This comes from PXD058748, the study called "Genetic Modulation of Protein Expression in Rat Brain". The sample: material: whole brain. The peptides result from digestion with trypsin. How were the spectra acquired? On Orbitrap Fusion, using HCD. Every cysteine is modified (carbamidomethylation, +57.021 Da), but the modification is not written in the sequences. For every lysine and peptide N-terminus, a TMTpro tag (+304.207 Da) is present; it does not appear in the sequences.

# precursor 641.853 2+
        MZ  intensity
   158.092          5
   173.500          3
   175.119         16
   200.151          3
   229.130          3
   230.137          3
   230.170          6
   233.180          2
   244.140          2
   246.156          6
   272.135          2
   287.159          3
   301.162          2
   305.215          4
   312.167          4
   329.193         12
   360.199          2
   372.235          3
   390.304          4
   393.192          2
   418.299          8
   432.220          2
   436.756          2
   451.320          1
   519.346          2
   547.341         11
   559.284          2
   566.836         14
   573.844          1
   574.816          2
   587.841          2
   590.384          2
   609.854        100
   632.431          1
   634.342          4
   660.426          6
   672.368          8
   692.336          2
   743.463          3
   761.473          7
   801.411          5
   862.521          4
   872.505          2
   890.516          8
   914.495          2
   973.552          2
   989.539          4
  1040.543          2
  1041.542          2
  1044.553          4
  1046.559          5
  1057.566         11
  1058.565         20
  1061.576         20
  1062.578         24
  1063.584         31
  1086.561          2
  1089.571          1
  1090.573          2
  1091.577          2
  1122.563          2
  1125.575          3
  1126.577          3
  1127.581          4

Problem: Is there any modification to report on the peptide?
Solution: Yes. On the peptide: oxidation on M6.

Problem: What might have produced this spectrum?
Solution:
  LELTEM(+15.99)AR: almost certain

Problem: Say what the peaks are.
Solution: p-CH4SO++ 609.854, y1+ 175.119, y3-CH4SO+ 329.193, b2+ 547.341, y6-CH4SO+ 672.368, b5+ 890.516, b1+ 418.299, b4+ 761.473, b3+ 660.426, y2+ 246.156, y1-NH3+ 158.092, y7-CH4SO+ 801.411, a5+ 862.521, intact tag 305.215, a1+ 390.304, y2-NH3+ 229.130, b4-H2O+ 743.463, b6-CH4SO+ 973.552, y3+ 393.192, y5-CH4SO+ 559.284, a2+ 519.346, b7-H2O+ iso1 1091.577, b7-H2O+ 1090.573, b5-H2O+ 872.505, a3+ 632.431

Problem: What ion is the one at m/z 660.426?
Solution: You are looking at b3+ at m/z 660.426, which corresponds to the first 3 residues (LEL), charge 1+.

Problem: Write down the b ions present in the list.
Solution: b1, b2, b3, b4 and b5.

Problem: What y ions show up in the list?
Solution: y1, y2 and y3.